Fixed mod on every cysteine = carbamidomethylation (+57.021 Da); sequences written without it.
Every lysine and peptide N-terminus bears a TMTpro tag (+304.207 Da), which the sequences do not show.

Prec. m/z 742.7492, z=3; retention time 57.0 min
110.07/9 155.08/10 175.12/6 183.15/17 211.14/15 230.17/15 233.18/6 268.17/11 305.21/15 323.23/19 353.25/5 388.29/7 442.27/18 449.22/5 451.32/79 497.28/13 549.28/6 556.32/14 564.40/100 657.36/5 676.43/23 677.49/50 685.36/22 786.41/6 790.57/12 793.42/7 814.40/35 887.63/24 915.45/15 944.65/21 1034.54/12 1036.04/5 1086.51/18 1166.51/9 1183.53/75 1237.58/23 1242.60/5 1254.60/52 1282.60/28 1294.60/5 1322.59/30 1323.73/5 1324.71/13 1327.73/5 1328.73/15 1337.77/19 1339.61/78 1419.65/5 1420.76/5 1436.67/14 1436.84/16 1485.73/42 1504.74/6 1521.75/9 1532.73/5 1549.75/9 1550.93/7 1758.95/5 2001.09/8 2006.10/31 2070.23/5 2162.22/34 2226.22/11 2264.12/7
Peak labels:
110.07 → imm H
155.08 → internal-GP
183.15 → internal-PL-CO
211.14 → internal-PL
268.17 → internal-GPL
305.21 → tag ion
442.27 → b1
449.22 → b5^2
451.32 → y1
556.32 → b2
564.40 → y2
657.36 → a3
677.49 → y3
685.36 → b3
786.41 → a4
790.57 → y4
814.40 → b4
887.63 → y5
944.65 → y6
1166.51 → b8-NH3
1183.53 → b8
1254.60 → a9
1282.60 → b9
1322.59 → b10-NH3
1339.61 → b10
1419.65 → b11-NH3
1436.67 → b11
1521.75 → a12
1532.73 → b12-NH3
1549.75 → b12
Top candidate: HNEET(-18.01)GDNVGPLIIK 0.55; else HNEETGD(-18.01)NVGPLIIK 0.30
Too few site-determining ions to place the modification firmly.
From protein: CDGSH iron-sulfur domain-containing protein 1 (Cisd1, B0K020); Residues: 90-104; Species: Rattus norvegicus; Neutral mass: 2225.226 Da

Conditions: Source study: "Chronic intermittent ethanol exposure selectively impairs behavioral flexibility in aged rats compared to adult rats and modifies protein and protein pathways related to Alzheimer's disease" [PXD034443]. Organism: Rattus norvegicus. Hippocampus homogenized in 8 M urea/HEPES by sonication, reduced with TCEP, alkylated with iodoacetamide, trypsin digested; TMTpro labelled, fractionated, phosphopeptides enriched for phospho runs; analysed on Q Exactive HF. Experimental condition: material: hippocampus; time: young adult (8 weeks old at start); tmt mix: ethanol gavage and water gavage rats; fraction: 22. The protease used was trypsin. Tandem mass spectra were obtained on Q Exactive HF.